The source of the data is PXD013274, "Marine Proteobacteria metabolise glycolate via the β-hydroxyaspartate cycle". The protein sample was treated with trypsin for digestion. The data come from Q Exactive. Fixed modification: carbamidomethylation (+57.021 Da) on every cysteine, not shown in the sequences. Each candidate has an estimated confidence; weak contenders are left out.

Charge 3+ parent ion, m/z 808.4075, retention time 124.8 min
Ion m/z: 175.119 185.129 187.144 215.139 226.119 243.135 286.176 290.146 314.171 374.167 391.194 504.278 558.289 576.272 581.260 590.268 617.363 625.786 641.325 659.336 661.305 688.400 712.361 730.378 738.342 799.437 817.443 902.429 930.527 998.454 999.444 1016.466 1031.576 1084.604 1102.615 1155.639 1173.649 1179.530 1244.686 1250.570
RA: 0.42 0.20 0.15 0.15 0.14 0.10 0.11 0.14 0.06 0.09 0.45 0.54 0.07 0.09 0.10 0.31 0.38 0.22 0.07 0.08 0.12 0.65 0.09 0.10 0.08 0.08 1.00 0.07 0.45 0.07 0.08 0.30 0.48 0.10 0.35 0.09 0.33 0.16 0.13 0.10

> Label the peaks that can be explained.
y1 +R (175.119); y2 +D (290.146); y3 +T (391.194); y4 +L (504.278); y5 +I (617.363); y6 +A (688.400); y7 +E (817.443); y8 +L (930.527); y9 +T (1031.576); y10 +A (1102.615); y11 +A (1173.649); y12 +A (1244.686); b2 +AL (185.129); b3 +T (286.176); b6 +GSQ (558.289); b7 +T (659.336); b8 +A (730.378); b10 +GD (902.429); b11 +N (1016.466); b12 +Y (1179.530); b13 +A (1250.570); y3-NH3 (374.167); y7-H2O (799.437); y10-H2O (1084.604); y11-H2O (1155.639); b7-H2O (641.325); b8-H2O (712.361); b11-H2O (998.454); b11-NH3 (999.444); LT-CO internal (187.144); LT internal (215.139); LE internal (243.135); LEA internal (314.171)

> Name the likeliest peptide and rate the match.
- ALTGSQTAGDNYAAATLEAILTDR, high

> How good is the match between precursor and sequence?
Error +1.3 ppm vs. calculated m/z 808.4065.

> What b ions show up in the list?
b2, b3, b6, b7, b8, b10, b11, b12 and b13.